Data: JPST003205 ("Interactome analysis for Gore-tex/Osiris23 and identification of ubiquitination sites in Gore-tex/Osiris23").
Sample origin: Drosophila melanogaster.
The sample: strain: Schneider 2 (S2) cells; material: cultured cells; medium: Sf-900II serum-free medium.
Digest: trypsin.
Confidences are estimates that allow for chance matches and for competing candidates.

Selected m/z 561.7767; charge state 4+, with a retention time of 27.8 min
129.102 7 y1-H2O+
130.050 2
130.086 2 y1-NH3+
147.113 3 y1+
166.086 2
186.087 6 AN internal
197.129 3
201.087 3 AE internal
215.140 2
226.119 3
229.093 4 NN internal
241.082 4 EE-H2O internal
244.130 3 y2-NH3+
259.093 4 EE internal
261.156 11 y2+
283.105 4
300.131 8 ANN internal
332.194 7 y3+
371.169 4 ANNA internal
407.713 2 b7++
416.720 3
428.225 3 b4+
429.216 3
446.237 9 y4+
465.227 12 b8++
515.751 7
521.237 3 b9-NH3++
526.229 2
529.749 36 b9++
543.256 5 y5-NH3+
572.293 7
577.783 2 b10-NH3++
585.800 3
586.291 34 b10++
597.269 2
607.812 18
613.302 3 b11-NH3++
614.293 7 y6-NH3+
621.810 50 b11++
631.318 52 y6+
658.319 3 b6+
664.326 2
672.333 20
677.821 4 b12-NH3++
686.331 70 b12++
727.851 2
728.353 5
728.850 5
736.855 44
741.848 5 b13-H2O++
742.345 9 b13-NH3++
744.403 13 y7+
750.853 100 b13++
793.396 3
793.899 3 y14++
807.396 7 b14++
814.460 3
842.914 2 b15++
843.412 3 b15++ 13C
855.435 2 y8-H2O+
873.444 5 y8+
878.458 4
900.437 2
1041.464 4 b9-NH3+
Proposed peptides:
* RAAETERDELAEEIANNANK (very high, 99%)
Modified residues: none
Error: -0.1 ppm
Matched intensity: 78%
Order not shown by the fragments: R1-E4, T5-E6